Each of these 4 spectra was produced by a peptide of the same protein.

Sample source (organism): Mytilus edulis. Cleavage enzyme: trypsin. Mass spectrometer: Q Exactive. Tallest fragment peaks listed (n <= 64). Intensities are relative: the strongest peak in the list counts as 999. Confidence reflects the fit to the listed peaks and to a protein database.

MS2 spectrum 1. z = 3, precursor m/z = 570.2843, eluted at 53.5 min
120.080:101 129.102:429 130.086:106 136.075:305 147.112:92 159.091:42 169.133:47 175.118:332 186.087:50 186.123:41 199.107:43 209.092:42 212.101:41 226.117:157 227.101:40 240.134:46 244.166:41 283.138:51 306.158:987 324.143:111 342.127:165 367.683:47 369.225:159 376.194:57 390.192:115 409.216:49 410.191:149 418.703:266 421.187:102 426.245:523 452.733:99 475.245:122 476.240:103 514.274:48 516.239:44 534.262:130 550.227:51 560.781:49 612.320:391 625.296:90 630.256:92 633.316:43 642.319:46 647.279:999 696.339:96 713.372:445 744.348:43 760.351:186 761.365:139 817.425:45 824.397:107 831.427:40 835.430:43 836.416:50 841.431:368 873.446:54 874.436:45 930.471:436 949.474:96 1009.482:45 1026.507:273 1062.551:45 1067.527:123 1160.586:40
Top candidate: GNKENVHGLIPEDMR - very strong
Ion assignments: 175.118: y1; 199.107: int(PE-CO); 209.092: int(PE-H2O); 227.101: int(PE); 283.138: b3-NH3; 306.158: y2; 324.143: y5²⁺; 342.127: int(PED); 390.192: b7²⁺; 410.191: b8-NH3²⁺; 418.703: b8²⁺; 421.187: y3; 475.245: b9²⁺; 534.262: y9²⁺; 550.227: y4; 625.296: b6-NH3; 630.256: y5-NH3; 642.319: b6; 647.279: y5; 696.339: y12-H2O²⁺; 761.365: b7-H2O; 873.446: y7; 930.471: y8; 949.474: b9; 1067.527: y9

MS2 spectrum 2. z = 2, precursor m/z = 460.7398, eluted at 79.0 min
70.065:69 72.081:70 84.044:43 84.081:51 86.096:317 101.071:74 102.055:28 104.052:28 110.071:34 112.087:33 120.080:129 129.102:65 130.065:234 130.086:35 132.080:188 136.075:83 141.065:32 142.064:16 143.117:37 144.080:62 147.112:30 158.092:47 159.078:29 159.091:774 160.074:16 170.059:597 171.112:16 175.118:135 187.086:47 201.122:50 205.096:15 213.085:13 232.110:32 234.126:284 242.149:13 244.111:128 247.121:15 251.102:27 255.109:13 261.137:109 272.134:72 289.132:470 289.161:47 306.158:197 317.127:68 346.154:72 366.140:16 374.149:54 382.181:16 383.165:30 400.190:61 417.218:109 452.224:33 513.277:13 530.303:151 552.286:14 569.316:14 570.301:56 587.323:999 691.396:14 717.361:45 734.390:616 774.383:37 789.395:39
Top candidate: WFGLQNR - very strong
Ion assignments: 84.044: Imm-Q-NH3; 86.096: Imm-L/I; 101.071: Imm-Q; 112.087: Imm-R-NH3; 120.080: Imm-F; 143.117: int(GL-CO); 158.092: y1-NH3; 159.091: Imm-W; 171.112: int(GL); 175.118: y1; 205.096: int(FG); 242.149: int(LQ); 272.134: y2-NH3; 289.161: y2; 306.158: a2; 400.190: y3-NH3; 417.218: y3; 452.224: prec-NH3²⁺; 513.277: y4-NH3; 530.303: y4; 570.301: y5-NH3; 587.323: y5; 717.361: y6-NH3; 734.390: y6

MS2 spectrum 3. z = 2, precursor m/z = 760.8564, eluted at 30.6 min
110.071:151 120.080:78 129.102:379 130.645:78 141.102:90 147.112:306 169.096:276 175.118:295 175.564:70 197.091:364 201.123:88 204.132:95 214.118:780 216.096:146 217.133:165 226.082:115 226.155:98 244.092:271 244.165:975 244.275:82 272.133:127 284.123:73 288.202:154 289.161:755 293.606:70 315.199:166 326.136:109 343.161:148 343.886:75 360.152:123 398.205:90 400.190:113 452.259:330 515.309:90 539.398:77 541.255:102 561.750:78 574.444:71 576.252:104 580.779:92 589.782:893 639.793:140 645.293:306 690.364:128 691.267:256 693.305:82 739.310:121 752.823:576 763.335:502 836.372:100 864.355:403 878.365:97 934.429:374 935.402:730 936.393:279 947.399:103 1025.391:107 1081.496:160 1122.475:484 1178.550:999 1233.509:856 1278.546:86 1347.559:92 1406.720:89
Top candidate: VNEPFDETHHAPK - very strong
Ion assignments: 110.071: Imm-H; 120.080: Imm-F; 129.102: y1-H2O; 141.102: int(AP-CO); 147.112: y1; 169.096: int(AP); 197.091: b2-NH3; 214.118: b2; 216.096: int(NE-CO); 226.082: int(NE-H2O); 226.155: y2-H2O; 244.092: int(NE); 244.165: y2; 315.199: y3; 326.136: b3-NH3; 343.161: b3; 360.152: int(PFD); 452.259: y4; 541.255: y9²⁺; 580.779: y10-H2O²⁺; 589.782: y10²⁺; 645.293: y11-H2O²⁺; 690.364: y6; 934.429: y8; 1081.496: y9; 1178.550: y10

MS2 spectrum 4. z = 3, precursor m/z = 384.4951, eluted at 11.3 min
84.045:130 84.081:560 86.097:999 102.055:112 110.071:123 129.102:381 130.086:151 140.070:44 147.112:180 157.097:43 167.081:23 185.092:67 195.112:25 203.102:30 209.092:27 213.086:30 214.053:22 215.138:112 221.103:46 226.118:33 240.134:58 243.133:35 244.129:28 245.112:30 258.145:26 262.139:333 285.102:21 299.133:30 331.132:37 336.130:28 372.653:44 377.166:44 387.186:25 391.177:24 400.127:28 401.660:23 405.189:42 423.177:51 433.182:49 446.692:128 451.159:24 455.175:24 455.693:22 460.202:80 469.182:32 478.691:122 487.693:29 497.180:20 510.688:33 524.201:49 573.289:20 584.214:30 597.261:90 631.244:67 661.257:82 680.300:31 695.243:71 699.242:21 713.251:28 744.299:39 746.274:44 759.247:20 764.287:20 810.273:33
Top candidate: IETM(ox)HM(ox)DDK - very strong
Ion assignments: 84.045: Imm-E-H2O; 84.081: Imm-K-NH3; 86.097: Imm-L/I; 102.055: Imm-E; 110.071: Imm-H; 129.102: y1-H2O; 130.086: y1-NH3; 147.112: y1; 215.138: a2; 243.133: b2; 244.129: y2-H2O; 245.112: y2-NH3; 262.139: y2; 285.102: int(M(ox)H); 299.133: y5-CH4SO²⁺; 331.132: y5²⁺; 377.166: y3; 400.127: int(HM(ox)D); 423.177: y7-CH4SO²⁺; 455.175: y7²⁺; 460.202: y4-CH4SO; 510.688: y8-H2O²⁺; 524.201: y4; 597.261: y5-CH4SO; 661.257: y5; 744.299: y6-CH4SO

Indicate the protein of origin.
Phosphatidylinositol transfer protein N-terminal domain-containing protein (MEDL_17288, A0A8S3R4W8).

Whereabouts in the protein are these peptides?
VNEPFDETHHAPK (48-60), IETMHMDDK (130-138), GNKENVHGLIPEDMR (139-153), WFGLQNR (215-221).

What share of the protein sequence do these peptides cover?
The protein has 286 residues and they cover 44 of them (15%).